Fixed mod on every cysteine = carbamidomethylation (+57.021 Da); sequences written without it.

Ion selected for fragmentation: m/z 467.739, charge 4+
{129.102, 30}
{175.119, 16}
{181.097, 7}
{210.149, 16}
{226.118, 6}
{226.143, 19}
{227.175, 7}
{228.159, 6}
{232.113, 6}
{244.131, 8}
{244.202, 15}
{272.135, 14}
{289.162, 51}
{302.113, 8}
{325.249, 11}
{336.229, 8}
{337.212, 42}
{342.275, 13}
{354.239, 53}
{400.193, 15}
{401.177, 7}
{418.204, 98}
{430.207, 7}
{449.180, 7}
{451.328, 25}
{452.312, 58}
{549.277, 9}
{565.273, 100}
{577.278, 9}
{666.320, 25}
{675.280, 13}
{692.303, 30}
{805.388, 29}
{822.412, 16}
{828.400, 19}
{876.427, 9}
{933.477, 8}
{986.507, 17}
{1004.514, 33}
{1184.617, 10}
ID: KDWFDIKAPTTFENR (99%)
PTMs: none; Theoretical neutral mass: 1866.9264 Da; Explained intensity: 58%; Cleavages seen: 12 of 14; Protein: Small ribosomal subunit protein eS1 (RPS1, P40910); Residues: 27-41; Species: Candida albicans; Order taken from the database: K1-D2, P9-T10
Fragment matches: 565.273 y4, 418.204 y3, 289.162 y2, 1004.514 b8, 692.303 b5, 805.388 b6, 666.320 y5, 986.507 b8-H2O, 175.119 y1, 400.193 y3-H2O, 272.135 y2-NH3, 675.280 b5-NH3, 1184.617 b10-H2O, 577.278 b4, 933.477 b7, 244.131 b2, 302.113 internal DW, 430.207 b3, 401.177 y3-NH3, 449.180 internal DWF, 226.118 b2-H2O

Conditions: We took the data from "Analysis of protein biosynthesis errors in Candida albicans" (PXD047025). This one is from Candida albicans. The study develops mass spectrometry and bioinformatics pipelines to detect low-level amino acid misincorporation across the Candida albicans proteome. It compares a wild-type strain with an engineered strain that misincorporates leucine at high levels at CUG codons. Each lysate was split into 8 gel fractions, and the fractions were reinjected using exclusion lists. Sample details: strain: T0; genotype: wild type; material: cells; medium: YPD; time: exponential phase (OD 1.0-1.5). Peptides were generated by digestion with trypsin. Mass spectrometer: Q Exactive.